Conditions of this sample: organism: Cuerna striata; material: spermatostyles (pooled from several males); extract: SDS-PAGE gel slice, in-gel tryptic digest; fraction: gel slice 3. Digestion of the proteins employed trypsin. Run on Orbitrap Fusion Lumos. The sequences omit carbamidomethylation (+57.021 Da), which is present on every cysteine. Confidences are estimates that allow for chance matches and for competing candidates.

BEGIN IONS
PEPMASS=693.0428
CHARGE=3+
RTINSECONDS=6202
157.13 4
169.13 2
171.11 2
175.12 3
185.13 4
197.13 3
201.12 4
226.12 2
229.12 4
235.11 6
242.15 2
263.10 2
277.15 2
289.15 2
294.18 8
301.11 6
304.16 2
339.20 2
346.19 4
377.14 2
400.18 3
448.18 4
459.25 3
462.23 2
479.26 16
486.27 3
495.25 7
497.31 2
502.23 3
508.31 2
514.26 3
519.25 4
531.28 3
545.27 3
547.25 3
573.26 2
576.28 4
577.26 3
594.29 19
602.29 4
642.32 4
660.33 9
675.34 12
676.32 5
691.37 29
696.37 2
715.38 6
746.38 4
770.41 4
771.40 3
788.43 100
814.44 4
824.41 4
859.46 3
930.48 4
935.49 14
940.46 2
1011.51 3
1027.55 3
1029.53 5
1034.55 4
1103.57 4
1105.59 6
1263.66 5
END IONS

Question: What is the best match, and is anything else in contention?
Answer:
1) ALMSAQLVSAGLFPPVGYQK (prob. 99%)

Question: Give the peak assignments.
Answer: 157.13 [a2], 169.13 [int. PV-28], 171.11 [int. GL], 185.13 [b2], 197.13 [int. PV], 242.15 [int. QL], 289.15 [y5-17(2+)], 294.18 [int. PPV], 346.19 [y6(2+)], 495.25 [y4], 514.26 [int. PPVGY], 545.27 [int. PVGYQ], 602.29 [b6], 642.32 [int. PPVGYQ], 691.37 [y6], 715.38 [b7], 771.40 [y7-17], 788.43 [y7], 814.44 [b8], 935.49 [y8], 1029.53 [b11], 1105.59 [y10], 1263.66 [y12]

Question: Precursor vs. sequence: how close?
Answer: Calculation gives m/z 693.0432, hence an error of -0.6 ppm.

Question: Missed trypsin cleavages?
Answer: It has none.

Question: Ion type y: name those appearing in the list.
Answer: y4, y6, y7, y8, y10 and y12.